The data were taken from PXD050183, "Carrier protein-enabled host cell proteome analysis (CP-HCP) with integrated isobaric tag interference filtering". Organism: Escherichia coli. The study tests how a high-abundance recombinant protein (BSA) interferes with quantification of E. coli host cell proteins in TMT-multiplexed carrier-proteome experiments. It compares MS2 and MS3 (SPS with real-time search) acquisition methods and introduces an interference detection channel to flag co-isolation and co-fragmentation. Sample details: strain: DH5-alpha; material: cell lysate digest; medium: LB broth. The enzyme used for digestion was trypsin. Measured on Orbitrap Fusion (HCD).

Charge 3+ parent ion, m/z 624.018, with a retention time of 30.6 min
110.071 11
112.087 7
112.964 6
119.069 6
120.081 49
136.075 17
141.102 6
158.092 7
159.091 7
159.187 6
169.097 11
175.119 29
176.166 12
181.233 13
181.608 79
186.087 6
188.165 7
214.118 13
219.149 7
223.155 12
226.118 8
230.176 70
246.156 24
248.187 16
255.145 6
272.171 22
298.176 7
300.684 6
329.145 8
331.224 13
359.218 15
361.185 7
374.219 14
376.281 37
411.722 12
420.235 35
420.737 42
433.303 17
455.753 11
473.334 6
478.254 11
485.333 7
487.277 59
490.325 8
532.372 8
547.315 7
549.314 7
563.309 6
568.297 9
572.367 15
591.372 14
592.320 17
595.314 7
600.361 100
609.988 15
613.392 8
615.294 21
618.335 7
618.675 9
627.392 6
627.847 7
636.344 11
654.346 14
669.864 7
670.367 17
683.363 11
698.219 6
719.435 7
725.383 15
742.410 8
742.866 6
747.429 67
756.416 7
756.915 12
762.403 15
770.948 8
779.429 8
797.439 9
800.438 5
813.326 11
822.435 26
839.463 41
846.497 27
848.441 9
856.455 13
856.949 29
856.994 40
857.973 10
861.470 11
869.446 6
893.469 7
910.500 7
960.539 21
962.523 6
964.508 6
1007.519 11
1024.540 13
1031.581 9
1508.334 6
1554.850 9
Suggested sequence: [TMT6plex]-EQIFVNAPAGWRPR
Probability: 0.99
Chemical formula: C83[13C]4H133N24[15N]O21
Backbone bonds with an ion: 10 of 13
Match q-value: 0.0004
Taxon: Escherichia coli
Observed mass: 1869.032 Da
Fragment assignments: 175.119 is y1 +R, 272.171 is y2 +P, 742.410 is y6, 839.463 is y7 +P, 420.235 is y7++, 910.500 is y8 +A, 455.753 is y8++, 1024.540 is y9 +N, 756.416 is y13++, 359.218 is b1 +[TMT6plex]-E, 487.277 is b2 +Q, 600.361 is b3 +I, 747.429 is b4 +F, 846.497 is b5 +V, 960.539 is b6 +N, 1031.581 is b7 +A, 158.092 is y1-NH3, 255.145 is y2-NH3, 654.346 is y5-NH3, 725.383 is y6-NH3, 822.435 is y7-NH3, 411.722 is y7-NH3++, 893.469 is y8-NH3, 1007.519 is y9-NH3, 331.224 is a1, 572.367 is a3, 618.335 is precursor-NH3+++, 141.102 is int. AP-CO, 169.097 is int. AP, 186.087 is int. NA, 214.118 is int. VN, 226.118 is int. PAG, 361.185 is int. FVN, 568.297 is int. PAGWR, 112.087 is imm(R-NH3), 120.081 is imm(F), 159.091 is imm(W), 618.675 is precursor-NH3+++ M+1, 756.915 is y13++ M+1